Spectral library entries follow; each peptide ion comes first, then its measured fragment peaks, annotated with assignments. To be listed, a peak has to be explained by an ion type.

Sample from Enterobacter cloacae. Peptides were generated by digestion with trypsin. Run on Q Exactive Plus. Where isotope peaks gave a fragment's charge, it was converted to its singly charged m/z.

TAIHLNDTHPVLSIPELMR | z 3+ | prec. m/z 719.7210
<pre>
169.134 (21) int PV-CO
173.093 (14) b2
173.128 (8) int LS-CO
175.119 (22) y1
197.129 (18) int PV
201.124 (7) int LS
239.114 (12) int TH
251.151 (10) int IH
423.236 (10) b4
536.322 (9) b5
645.340 (55) y5
765.390 (9) b7
845.450 (54) y7
848.427 (21) b8-H2O
866.435 (15) b8
867.959 (15) y15(2+)
958.540 (77) y8
975.504 (14) a9
985.481 (10) b9-H2O
1003.498 (15) b9
1057.608 (14) y9
1154.661 (100) y10
1171.628 (8) a11
1199.626 (19) b11
1621.849 (10) y14
1871.990 (40) y16
2157.163 (20) prec
</pre>
Confidence: secure, 99%